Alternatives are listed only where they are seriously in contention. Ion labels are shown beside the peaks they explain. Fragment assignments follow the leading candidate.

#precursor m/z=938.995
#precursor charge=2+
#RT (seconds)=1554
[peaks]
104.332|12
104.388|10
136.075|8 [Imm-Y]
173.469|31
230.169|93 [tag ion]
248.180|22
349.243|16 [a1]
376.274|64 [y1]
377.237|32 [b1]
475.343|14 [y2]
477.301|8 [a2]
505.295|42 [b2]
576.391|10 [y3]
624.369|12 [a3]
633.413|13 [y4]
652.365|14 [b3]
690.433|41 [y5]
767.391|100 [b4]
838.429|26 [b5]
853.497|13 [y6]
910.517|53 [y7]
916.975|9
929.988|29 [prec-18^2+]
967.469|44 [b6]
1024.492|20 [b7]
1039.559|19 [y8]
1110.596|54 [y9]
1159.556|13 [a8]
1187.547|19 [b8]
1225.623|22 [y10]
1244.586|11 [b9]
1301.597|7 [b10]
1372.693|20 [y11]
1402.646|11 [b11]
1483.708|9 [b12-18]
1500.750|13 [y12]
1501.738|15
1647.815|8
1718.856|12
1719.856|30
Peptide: (tmt)-FQFDAEGYGGTVK(tmt), near certain, 99%
Elemental formula: C81[13C]8H131N17[15N]2O25; Explained intensity: 85%; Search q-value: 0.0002; Protein: ubiquitinyl hydrolase 1 (CTHT_0063590, G0SEF8); Position in protein: 826-838; Protein's organism: Chaetomium thermophilum; Order not shown by the fragments: none

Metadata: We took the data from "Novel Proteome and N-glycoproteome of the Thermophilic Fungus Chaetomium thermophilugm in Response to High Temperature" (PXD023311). The sample was prepared from Thermochaetoides thermophila. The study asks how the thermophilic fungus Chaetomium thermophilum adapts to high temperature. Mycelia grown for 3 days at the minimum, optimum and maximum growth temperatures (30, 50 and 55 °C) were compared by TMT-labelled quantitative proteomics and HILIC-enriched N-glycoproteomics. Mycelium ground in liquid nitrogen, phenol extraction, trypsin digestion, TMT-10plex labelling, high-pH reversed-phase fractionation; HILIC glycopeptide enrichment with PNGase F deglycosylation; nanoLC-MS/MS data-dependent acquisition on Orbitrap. Experimental condition: strain: CGMCC 3.17990; material: mycelium; medium: CCM medium; time: 3 days growth; temperature: 30, 50 and 55 °C mixed in one TMT set; fraction: 3. The proteins had been digested by trypsin. Spectra were recorded on Q Exactive Plus using HCD fragmentation.